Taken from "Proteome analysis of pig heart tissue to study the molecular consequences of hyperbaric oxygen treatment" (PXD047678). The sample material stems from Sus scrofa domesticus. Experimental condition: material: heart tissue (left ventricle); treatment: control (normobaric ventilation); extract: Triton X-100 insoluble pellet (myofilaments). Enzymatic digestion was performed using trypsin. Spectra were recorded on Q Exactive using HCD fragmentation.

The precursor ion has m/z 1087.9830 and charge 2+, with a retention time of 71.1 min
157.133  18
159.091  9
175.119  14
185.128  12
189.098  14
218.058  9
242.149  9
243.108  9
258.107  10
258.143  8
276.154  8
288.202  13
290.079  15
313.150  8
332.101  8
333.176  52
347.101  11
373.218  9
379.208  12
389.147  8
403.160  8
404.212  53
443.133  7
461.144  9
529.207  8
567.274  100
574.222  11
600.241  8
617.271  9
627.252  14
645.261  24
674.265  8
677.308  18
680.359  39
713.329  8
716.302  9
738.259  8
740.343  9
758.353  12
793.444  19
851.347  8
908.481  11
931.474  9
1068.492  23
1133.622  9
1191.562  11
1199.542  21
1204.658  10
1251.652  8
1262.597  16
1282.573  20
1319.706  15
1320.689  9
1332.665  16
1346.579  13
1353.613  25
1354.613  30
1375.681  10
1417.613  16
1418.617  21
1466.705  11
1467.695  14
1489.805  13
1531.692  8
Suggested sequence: ALGGGC[Carbamidomethyl]ELAM[Oxidation]MC[Carbamidomethyl]DIIYAGEK
Probability: 95%
PTMs: carbamidomethylation on C6, oxidation on M10 and carbamidomethylation on C12; Monoisotopic mass: 2173.9516 Da; Precursor mass error: -0.1 ppm; Cleavages seen: 13 of 19; Precursor neutral mass: 2173.951 Da
Fragment matches:
- 567.274: y5
- 404.212: y4
- 333.176: y3
- 680.359: y6
- 1354.613: y12-CH4SO isotope
- 1353.613: y12-CH4SO
- 645.261: b7
- 1068.492: y9
- 1199.542: y10
- 1418.617: y12 isotope
- 1282.573: y11-CH4SO
- 793.444: y7
- 157.133: a2
- 1417.613: y12
- 290.079: int C[Carbamidomethyl]E
- 627.252: b7-H2O
- 1346.579: y11
- 185.128: b2
- 758.353: b8
- 347.101: int GC[Carbamidomethyl]E
- 1466.705: y13-CH4SO
- 258.107: int AGE
- 218.058: int GC[Carbamidomethyl]
- 617.271: a7
- 242.149: b3
- 740.343: b8-H2O
- 258.143: y2-H2O
- 403.160: int C[Carbamidomethyl]EL
- 389.147: int C[Carbamidomethyl]DI
- 332.101: int GGGC[Carbamidomethyl]
- 276.154: y2